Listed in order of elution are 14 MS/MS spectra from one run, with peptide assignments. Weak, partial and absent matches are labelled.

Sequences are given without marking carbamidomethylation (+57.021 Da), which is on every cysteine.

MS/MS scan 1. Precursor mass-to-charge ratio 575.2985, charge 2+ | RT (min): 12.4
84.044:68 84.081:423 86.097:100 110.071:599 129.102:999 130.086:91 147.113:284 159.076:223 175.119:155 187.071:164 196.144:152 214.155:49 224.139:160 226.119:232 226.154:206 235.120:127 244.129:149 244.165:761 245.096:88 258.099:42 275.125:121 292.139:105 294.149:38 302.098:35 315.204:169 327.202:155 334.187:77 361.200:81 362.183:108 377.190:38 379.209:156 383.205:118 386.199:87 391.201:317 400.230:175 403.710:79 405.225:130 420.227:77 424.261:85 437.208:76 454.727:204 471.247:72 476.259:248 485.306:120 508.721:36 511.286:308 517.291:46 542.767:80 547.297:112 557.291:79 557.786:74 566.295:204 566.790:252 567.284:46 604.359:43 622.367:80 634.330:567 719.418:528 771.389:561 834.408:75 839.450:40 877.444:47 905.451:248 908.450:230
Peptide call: QLHHSFPQR, probability 98%
Monoisotopic mass: 1148.5839 Da; Mass error: -1.3 ppm
Identified fragments:
84.044 → imm Q-NH3
86.097 → imm L/I
110.071 → imm H
175.119 → y1
214.155 → a2
224.139 → b2-H2O
361.200 → b3-H2O
362.183 → b3-NH3
377.190 → y6-H2O 2+
379.209 → b3
383.205 → y3-NH3
386.199 → y6 2+
400.230 → y3
454.727 → y7 2+
547.297 → y4
566.295 → prec-H2O 2+
566.790 → prec-NH3 2+
634.330 → y5
771.389 → y6
908.450 → y7

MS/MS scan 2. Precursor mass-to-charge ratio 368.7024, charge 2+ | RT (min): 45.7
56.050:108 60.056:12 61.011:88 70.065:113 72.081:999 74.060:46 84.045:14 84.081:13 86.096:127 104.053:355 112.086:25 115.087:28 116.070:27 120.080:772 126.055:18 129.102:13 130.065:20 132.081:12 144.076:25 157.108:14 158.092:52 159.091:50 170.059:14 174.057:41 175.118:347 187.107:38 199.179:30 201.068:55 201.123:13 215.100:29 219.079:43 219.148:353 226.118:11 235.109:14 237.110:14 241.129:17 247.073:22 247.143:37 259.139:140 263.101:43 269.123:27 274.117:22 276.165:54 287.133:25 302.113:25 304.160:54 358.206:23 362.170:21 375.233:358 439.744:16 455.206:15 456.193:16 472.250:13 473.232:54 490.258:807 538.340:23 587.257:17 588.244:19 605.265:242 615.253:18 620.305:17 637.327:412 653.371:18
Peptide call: none found

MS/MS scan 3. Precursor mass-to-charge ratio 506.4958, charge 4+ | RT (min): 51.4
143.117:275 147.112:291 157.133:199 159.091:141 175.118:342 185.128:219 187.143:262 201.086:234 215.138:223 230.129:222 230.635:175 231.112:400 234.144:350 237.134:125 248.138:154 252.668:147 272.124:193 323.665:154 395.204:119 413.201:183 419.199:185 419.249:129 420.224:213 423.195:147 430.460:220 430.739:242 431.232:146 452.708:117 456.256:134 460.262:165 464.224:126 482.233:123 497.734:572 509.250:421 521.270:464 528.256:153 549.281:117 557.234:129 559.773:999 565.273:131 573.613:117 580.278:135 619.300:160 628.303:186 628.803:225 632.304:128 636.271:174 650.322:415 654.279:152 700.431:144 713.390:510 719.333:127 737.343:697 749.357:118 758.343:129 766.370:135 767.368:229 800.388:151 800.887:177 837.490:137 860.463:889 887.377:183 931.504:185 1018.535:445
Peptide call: not identified

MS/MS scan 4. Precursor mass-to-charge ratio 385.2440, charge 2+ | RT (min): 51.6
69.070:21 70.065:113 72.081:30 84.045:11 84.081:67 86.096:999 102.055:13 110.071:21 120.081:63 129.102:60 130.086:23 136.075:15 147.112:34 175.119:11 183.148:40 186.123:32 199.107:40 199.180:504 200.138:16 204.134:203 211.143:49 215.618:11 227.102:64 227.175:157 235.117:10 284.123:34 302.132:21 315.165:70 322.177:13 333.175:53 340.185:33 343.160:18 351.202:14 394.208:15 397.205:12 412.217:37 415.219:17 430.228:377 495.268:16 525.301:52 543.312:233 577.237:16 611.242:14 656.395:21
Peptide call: LILPEGK, probability 95%
Monoisotopic mass: 768.4745 Da; Mass error: -1.4 ppm
Identified fragments:
70.065 → imm P
84.045 → imm E-H2O
84.081 → imm K-NH3
86.096 → imm L/I
102.055 → imm E
129.102 → y1-H2O
130.086 → y1-NH3
147.112 → y1
183.148 → LP-CO internal
186.123 → y2-H2O
199.107 → PE-CO internal
199.180 → a2
204.134 → y2
211.143 → LP internal
215.618 → y4 2+
227.102 → PE internal
227.175 → b2
284.123 → PEG internal
315.165 → y3-H2O
322.177 → LPE-H2O internal
333.175 → y3
340.185 → LPE internal
397.205 → LPEG internal
412.217 → y4-H2O
430.228 → y4
525.301 → y5-H2O
543.312 → y5
656.395 → y6

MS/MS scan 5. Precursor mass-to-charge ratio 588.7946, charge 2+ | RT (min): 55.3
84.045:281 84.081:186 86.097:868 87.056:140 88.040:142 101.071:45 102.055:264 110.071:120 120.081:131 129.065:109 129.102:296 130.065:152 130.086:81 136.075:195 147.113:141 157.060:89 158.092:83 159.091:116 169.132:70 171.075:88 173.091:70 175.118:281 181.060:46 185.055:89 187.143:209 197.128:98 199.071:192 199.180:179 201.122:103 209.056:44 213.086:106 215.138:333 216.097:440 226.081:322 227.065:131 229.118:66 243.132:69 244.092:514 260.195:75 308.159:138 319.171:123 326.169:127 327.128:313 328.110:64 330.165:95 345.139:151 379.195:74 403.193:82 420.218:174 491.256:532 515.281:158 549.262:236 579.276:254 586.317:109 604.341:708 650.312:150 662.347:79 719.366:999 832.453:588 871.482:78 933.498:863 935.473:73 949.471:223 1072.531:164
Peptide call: none found

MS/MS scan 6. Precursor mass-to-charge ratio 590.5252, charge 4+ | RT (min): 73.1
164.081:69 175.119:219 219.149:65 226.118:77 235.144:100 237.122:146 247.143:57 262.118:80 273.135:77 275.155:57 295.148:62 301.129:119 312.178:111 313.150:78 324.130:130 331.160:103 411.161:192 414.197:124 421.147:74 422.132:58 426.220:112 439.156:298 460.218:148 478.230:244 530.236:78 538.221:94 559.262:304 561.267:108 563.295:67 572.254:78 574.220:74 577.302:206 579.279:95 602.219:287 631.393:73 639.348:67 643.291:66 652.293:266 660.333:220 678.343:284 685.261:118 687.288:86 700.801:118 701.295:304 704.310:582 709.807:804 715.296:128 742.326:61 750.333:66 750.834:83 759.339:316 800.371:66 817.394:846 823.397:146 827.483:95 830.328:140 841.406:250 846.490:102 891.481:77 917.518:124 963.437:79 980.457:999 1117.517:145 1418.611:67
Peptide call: unassigned

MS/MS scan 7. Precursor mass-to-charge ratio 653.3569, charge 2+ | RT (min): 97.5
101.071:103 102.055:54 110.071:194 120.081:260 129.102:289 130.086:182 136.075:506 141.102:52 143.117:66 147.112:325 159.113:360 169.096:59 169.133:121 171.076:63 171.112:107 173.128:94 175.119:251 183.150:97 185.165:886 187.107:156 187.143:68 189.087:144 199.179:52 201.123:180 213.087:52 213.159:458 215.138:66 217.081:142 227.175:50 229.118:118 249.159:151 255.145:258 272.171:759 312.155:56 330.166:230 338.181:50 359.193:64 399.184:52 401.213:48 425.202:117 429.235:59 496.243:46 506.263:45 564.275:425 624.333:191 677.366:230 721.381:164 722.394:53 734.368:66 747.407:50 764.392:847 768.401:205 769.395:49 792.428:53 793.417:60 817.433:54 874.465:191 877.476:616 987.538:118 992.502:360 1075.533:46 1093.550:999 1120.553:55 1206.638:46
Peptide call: no peptide assigned

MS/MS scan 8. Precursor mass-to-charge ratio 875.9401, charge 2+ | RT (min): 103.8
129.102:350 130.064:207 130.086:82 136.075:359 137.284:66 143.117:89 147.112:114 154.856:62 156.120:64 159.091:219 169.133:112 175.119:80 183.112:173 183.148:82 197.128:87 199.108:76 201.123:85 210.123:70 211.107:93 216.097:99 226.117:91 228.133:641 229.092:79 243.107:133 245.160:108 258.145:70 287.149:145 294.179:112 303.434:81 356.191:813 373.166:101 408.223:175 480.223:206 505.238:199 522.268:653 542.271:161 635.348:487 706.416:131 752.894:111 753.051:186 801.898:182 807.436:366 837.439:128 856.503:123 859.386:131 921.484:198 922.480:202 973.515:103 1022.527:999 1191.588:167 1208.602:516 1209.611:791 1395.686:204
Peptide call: LNQWWTNTAINNFK with an M+1 precursor, probability 90%
Monoisotopic mass: 1748.8635 Da
Identified fragments:
129.102 → y1-H2O
130.086 → y1-NH3
147.112 → y1
159.091 → imm W
210.123 → b2-H2O
211.107 → b2-NH3
216.097 → TN internal
228.133 → b2
229.092 → NN internal
243.107 → NQ internal
294.179 → y2
356.191 → b3
373.166 → WW internal
408.223 → y3
505.238 → y4-NH3
522.268 → y4
542.271 → b4
635.348 → y5
807.436 → y7
921.484 → y8
922.480 → y8 M+1
1022.527 → y9
1191.588 → y10-NH3
1208.602 → y10
1209.611 → y10 M+1

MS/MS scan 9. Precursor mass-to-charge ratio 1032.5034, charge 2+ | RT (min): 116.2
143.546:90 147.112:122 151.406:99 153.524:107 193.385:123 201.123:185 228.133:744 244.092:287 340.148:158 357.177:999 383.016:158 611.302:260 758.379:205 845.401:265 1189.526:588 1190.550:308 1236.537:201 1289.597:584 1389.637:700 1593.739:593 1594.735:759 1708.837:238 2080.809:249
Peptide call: none found

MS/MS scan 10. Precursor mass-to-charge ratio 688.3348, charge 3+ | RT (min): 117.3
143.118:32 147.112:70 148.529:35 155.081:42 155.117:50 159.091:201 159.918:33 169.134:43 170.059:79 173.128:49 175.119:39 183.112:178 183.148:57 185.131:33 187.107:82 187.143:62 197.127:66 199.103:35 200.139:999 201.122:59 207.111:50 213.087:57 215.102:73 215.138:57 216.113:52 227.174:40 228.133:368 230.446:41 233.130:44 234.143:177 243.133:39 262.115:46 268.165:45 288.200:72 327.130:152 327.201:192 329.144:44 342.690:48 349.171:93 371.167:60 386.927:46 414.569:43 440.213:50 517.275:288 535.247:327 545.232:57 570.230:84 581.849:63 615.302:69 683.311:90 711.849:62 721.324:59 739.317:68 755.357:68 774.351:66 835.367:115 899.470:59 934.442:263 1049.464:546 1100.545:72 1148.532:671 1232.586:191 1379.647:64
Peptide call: no confident match

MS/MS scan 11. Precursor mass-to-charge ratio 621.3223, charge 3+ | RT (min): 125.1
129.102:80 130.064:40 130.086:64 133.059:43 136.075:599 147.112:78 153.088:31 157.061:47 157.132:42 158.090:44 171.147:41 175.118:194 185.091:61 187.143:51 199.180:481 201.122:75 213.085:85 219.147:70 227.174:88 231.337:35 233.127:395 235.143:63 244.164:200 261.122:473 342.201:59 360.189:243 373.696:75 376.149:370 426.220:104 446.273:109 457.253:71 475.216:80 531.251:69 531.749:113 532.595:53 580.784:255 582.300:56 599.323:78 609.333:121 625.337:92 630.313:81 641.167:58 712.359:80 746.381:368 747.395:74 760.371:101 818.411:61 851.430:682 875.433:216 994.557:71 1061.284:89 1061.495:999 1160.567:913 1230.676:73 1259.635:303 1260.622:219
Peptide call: unknown
Several fragments fit a peptide of similar m/z: ILDPYVVGEEHYTVAR (3+, m/z 620.99): y1 175.118, b2 227.174, b3 342.201, y4 446.273, y5 609.333, y7 875.433, y9 1061.495, y10 1160.567, y11 1259.635

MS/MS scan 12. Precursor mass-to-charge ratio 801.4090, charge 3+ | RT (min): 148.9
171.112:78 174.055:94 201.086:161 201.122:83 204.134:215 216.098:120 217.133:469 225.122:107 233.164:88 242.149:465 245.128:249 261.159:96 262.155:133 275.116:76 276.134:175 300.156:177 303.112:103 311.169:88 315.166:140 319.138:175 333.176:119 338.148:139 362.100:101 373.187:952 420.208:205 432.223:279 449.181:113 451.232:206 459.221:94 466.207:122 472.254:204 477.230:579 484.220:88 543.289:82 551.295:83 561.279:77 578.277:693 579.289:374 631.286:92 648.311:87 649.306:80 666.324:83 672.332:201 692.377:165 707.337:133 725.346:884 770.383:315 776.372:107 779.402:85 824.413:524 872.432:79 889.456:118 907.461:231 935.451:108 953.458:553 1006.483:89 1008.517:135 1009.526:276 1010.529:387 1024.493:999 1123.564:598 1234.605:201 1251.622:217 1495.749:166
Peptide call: no confident match
Several fragments fit a peptide of similar m/z: IQWFLSQPFQVAEVFTGSEGK (3+, m/z 800.08): y2 204.134, b2 242.149, y3 333.176, y4 420.208, y5 477.230, y6 578.277, y7 725.346, y8 824.413, y9 953.458, y10 1024.493, y11 1123.564, y12 1251.622, y14 1495.749

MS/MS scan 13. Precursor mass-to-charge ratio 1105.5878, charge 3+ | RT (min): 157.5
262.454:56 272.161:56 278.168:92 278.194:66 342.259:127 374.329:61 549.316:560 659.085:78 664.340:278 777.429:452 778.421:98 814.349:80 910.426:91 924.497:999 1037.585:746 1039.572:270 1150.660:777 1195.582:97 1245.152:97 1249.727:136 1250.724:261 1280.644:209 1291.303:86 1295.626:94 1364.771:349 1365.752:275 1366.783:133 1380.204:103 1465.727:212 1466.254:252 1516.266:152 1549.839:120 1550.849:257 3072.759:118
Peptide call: no reliable match

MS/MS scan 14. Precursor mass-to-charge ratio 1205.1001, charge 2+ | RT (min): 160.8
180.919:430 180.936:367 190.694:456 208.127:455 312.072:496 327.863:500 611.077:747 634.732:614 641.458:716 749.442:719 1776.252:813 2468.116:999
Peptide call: YCGNQAPSNLTAVNGLWIKFR, probability 40%
Identified fragments:
749.442 → y5

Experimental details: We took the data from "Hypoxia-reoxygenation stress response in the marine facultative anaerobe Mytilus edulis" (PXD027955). Organism of origin: Mytilus edulis. Recorded for this sample: material: digestive gland mitochondria; extract: phosphoprotein enrichment; treatment: normoxic control. The sample was digested using trypsin. Source instrument: Q Exactive.